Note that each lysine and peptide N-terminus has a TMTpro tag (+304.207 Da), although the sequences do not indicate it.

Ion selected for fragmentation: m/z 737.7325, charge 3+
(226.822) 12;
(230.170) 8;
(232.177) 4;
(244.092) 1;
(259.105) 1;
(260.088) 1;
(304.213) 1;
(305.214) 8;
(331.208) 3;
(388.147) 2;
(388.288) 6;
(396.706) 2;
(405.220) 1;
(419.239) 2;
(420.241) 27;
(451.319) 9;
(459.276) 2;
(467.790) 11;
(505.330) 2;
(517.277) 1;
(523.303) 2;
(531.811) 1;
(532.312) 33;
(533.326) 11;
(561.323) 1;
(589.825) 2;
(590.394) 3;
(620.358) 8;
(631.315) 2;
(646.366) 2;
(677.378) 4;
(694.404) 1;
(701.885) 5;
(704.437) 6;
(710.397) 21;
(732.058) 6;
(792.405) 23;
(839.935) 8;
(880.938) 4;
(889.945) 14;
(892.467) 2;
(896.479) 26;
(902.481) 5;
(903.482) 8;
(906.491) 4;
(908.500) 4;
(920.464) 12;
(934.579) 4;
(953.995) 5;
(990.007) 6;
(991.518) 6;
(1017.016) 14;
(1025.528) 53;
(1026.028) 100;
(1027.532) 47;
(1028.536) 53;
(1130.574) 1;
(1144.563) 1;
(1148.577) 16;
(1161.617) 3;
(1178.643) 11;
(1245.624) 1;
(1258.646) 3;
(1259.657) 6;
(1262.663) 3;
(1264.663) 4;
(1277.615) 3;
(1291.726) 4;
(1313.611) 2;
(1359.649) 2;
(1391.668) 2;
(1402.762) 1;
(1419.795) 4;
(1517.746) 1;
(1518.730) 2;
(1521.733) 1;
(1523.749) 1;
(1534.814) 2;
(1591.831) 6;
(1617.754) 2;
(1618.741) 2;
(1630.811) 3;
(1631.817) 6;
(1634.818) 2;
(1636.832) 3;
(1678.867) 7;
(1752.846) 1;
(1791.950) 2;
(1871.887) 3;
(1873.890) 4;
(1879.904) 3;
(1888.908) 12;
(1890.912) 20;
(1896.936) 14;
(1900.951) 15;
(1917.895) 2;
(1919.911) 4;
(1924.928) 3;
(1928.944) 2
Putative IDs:
* DISGDQIDENVNRK	very strong, 99%
PTMs: only the fixed ones | Chemical formula: C80[13C]14H157N23[15N]4O33 | Calculated mass: 2210.1788 Da | Backbone bonds with an ion: 12 of 13 | Protein's organism: Bdellovibrio bacteriovorus | Precursor neutral mass: 2210.176 Da | Residues whose order the peaks leave open: V11-N12
Peaks accounted for: 260.088 int SGD; 304.213 y2++; 305.214 whole tag; 388.147 int SGDQ; 420.241 b1; 451.319 y1; 459.276 y5-NH3++; 467.790 y5++; 505.330 a2; 523.303 y6-H2O++; 532.312 y6++; 533.326 b2; 589.825 y7++; 590.394 y2-NH3; 620.358 b3; 646.366 y8++; 677.378 b4; 701.885 y9-NH3++; 704.437 y3-NH3; 710.397 y9++; 732.058 precursor-NH3+++; 792.405 b5; 839.935 y12++; 880.938 b13++; 892.467 a6; 896.479 y13++; 920.464 b6; 934.579 y5; 1148.577 b8; 1161.617 y7-NH3; 1178.643 y7; 1277.615 b9; 1291.726 y8; 1391.668 b10; 1402.762 y9-NH3; 1419.795 y9; 1534.814 y10; 1591.831 y11; 1678.867 y12; 1791.950 y13

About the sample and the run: The sample material stems from Bdellovibrio bacteriovorus HD100. Experimental condition: strain: HD100 and K-12 MG1655; material: cell pellet; genotype: wild type; medium: Ca/HEPES buffer. Enzyme: trypsin. Run on Orbitrap Fusion Lumos.